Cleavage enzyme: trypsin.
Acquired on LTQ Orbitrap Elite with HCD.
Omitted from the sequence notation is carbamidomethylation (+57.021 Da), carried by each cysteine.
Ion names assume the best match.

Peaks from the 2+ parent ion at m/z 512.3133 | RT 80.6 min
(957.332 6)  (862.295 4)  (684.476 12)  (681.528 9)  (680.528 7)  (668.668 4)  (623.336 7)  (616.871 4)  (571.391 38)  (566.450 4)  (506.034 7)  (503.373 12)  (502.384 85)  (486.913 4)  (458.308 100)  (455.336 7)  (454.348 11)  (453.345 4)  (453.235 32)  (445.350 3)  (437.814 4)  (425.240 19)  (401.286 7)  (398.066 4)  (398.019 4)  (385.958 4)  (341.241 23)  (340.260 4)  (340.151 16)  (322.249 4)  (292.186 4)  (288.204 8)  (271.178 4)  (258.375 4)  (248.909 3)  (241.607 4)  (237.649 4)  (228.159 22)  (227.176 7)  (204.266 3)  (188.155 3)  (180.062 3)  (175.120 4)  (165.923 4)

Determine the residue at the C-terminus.
It is arginine (R).

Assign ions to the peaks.
y1 = 175.120, y2 = 288.204, y3 = 401.286, y4 = 458.308, y5 = 571.391, y6 = 684.476, b3 = 340.151, b4 = 453.235, b6 = 623.336, y2-NH3 = 271.178, a4 = 425.240, internal-IL = 227.176, internal-ILI = 340.260

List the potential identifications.
(pyro)-QDILIGLLR
Certainty: confident, 99%